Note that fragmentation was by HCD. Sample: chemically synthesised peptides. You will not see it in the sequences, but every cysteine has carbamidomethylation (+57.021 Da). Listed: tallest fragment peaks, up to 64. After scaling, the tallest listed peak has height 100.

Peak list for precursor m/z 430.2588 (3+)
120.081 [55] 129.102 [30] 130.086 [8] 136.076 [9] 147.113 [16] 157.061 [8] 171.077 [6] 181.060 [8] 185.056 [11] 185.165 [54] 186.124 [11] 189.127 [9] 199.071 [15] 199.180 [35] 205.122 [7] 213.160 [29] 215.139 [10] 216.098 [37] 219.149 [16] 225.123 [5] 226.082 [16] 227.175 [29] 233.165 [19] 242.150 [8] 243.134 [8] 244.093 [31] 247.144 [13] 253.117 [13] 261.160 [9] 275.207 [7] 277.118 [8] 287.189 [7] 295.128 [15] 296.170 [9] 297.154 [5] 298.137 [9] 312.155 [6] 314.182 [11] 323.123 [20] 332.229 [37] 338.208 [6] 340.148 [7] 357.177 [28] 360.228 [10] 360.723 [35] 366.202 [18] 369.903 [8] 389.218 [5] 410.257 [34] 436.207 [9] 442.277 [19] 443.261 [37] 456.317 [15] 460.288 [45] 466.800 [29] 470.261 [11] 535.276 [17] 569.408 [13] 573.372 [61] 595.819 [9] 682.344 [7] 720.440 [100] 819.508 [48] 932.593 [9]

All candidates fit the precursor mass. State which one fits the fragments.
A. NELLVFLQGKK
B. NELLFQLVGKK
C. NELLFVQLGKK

A, that is, NELLVFLQGKK. b and y ions with a match: 15 for A, 10 for B and 12 for C.

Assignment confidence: firm
Annotation: 120.081 = F immonium; 129.102 = y1-H2O; 130.086 = y1-NH3; 147.113 = y1; 185.165 = internal-LV-CO; 186.124 = internal-GK; 199.180 = internal-LL-CO; 213.160 = internal-LV; 215.139 = internal-EL-CO; 216.098 = a2; 219.149 = internal-VF-CO; 225.123 = internal-EL-H2O; 226.082 = b2-H2O; 227.175 = internal-LL; 233.165 = internal-FL-CO; 242.150 = internal-LQ; 243.134 = internal-EL; 244.093 = b2; 247.144 = internal-VF; 261.160 = internal-FL; 275.207 = y2; 287.189 = y5++; 314.182 = internal-QGK; 332.229 = y3; 340.148 = b3-NH3; 357.177 = b3; 360.228 = internal-LVF; 360.723 = y6++; 389.218 = internal-FLQ; 410.257 = y7++; 442.277 = y4-H2O; 443.261 = y4-NH3; 460.288 = y4; 466.800 = y8++; 470.261 = b4; 573.372 = y5; 720.440 = y6; 819.508 = y7; 932.593 = y8